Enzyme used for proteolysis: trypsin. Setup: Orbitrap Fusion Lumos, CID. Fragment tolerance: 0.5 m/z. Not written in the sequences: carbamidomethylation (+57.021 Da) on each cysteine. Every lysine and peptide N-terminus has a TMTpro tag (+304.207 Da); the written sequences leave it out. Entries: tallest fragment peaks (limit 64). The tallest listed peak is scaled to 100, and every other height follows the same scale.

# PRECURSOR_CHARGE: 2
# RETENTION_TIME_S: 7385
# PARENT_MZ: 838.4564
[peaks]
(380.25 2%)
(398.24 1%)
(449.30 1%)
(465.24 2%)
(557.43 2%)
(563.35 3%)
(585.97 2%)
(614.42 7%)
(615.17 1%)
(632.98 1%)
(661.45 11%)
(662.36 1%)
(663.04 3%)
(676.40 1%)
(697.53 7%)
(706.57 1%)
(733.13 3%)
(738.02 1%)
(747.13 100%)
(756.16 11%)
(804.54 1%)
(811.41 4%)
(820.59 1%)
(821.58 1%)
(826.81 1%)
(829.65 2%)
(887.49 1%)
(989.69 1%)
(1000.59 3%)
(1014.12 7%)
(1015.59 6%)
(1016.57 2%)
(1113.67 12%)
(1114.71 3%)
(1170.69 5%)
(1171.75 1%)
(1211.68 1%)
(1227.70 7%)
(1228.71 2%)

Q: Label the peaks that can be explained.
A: 449.30: y4, 563.35: y6, 1015.59: y10, 465.24: b1, 661.45: b3, 1000.59: b6, 1113.67: b7, 1170.69: b8, 1227.70: b9, 662.36: b3+i, 1016.57: y10+i, 1171.75: b8+i, 1228.71: b9+i

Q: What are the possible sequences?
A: CPVPELLGGPSVF (99%)

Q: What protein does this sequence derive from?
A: Ig gamma-2B chain C region (Igh-1a, P20761), residues 115 to 127 (shared; other genes: 1).

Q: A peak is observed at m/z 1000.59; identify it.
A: The ion b6 gives the peak at m/z 1000.59; it corresponds to the first 6 residues (CPVPEL), charge 1+.